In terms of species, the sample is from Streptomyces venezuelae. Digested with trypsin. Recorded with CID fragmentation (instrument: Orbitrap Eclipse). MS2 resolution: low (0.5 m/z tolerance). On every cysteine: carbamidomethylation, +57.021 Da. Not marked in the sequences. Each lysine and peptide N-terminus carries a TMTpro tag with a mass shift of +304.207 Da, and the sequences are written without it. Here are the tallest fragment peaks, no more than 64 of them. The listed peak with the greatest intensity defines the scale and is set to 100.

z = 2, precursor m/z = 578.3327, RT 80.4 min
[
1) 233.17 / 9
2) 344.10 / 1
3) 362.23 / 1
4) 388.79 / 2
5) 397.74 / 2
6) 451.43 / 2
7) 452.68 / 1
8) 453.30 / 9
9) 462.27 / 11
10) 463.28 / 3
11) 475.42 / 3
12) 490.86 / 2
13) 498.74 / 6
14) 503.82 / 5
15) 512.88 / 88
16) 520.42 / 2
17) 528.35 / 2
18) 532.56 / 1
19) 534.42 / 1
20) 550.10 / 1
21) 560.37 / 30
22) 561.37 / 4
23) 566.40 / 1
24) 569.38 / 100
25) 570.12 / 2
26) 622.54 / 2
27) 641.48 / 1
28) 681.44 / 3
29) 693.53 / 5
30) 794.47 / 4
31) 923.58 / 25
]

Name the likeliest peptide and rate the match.
AVFATETL, 99%

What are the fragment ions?
y2 (233.17), b2 (475.42), precursor-18(2+) (569.38), y6 (681.44), b4 (693.53), b5 (794.47), b6 (923.58)